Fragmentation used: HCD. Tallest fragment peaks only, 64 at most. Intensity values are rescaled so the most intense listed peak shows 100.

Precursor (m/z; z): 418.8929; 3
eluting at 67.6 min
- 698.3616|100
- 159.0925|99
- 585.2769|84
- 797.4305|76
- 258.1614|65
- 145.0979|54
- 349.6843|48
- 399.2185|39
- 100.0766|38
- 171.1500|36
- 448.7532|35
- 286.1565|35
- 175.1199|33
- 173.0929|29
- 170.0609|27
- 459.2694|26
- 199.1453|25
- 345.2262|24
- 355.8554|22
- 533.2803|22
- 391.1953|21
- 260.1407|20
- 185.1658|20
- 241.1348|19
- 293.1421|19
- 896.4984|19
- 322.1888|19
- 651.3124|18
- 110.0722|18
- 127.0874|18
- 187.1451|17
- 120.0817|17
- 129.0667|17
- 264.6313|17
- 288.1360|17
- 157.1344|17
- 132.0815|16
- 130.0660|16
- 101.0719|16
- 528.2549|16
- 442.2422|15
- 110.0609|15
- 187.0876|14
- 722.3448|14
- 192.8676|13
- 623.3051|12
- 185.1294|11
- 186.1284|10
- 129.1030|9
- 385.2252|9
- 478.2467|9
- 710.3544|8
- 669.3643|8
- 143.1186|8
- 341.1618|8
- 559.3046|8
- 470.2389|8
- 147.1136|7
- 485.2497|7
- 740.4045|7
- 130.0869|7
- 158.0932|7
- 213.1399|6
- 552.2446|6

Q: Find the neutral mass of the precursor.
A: The neutral mass is 1253.657 Da, from (m/z − 1.00728) × 3.

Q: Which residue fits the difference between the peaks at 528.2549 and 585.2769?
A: That is a gap of 57.0220, so it matches glycine (G) (residue mass 57.0215).

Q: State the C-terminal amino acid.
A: Arginine, symbol R.

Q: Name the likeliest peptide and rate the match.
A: ATWVVLGHSER 99%

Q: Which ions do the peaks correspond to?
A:
175.1199: y1
391.1953: y3
528.2549: y4
264.6313: y4²⁺
585.2769: y5
293.1421: y5²⁺
698.3616: y6
349.6843: y6²⁺
797.4305: y7
399.2185: y7²⁺
896.4984: y8
448.7532: y8²⁺
173.0929: b2
158.0932: y1-NH3
533.2803: y9-NH3²⁺
341.1618: b3-H2O
145.0979: a2
171.1500: int. VV-CO
199.1453: int. VV
258.1614: int. WV-CO
260.1407: int. TW-CO
286.1565: int. WV
288.1360: int. TW
385.2252: int. WVV
110.0722: immonium H
159.0925: immonium W

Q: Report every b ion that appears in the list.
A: b2.

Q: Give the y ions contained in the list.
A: y1, y3, y4, y5, y6, y7 and y8.

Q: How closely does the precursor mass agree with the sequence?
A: Compared with the calculated m/z (418.8912), the error amounts to +4.1 ppm.